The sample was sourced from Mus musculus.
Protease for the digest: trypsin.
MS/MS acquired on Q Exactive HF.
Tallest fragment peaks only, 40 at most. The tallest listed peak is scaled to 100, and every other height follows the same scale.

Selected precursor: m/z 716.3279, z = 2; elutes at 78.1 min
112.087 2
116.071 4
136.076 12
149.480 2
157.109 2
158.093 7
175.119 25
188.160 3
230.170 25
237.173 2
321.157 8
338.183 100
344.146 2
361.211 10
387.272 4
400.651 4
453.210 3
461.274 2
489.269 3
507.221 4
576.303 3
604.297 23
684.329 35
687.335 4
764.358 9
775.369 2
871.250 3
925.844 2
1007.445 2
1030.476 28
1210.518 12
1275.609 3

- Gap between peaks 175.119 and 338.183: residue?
  The gap comes to 163.064. The residue that fits is tyrosine (Y), residue mass 163.063.

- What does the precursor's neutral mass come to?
  Neutral mass = 2 × (m/z − 1.00728) = 1430.641 Da.

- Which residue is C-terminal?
  Residue: arginine (R).

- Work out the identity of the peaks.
  175.12,y1 +R
338.18,y2 +Y
453.21,y3 +D
361.21,b1 +[+229.1629]-M
489.27,b2 +Q
604.30,b3 +D
157.11,y1-H2O
158.09,y1-NH3
321.16,y2-NH3
764.36,y6-CH4SO
1007.45,y8-CH4SO
687.34,b4-CH4SO
1030.48,b7-CH4SO
461.27,a2
576.30,a3
684.33,prec-CH4SO++
344.15,internal-VED
112.09,imm(R-NH3)
136.08,imm(Y)
230.17,tag ion

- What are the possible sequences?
  [+229.1629]-MQDM[+15.9949]VEDYR
Confidence in the match: 0.99